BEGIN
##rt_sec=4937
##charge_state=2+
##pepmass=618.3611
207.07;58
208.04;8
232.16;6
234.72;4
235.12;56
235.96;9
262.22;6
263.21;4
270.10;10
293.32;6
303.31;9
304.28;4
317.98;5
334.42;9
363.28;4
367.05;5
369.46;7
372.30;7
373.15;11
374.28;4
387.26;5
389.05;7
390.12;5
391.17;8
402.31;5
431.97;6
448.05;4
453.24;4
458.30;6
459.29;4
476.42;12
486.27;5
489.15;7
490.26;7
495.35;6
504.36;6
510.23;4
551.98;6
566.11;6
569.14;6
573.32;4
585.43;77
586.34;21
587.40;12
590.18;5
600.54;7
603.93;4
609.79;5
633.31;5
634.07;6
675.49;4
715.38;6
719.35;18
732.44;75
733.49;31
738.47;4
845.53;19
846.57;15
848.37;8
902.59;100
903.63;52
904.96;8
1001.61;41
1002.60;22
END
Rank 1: SFVGLFPLLSR, very strong
PTMs: none | Error: +0.2 ppm | Matched intensity: 67% | Cleavages seen: 6 of 10 | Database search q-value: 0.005 | Neutral mass: 1234.708 Da | Peptide ends: one end was not made by the enzyme
Labelled peaks: a2 at 207.07; b2 at 235.12; y2 at 262.22; a4 at 363.28; b4-H2O at 373.15; b4 at 391.17; b5-H2O at 486.27; b5 at 504.36; y5 at 585.43; y5 M+1 at 586.34; b6-H2O at 633.31; y6-NH3 at 715.38; y6 at 732.44; y6 M+1 at 733.49; y7 at 845.53; y8 at 902.59; y8 M+1 at 903.63; y9 at 1001.61; y9 M+1 at 1002.60

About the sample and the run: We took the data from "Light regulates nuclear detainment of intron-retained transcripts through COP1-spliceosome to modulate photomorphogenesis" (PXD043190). The origin of the sample is Arabidopsis thaliana. The proteins had been digested by trypsin. For these measurements the instrument was Orbitrap Fusion and fragmentation was done by HCD. Fragments were measured at unit resolution, so match them within 0.5 m/z.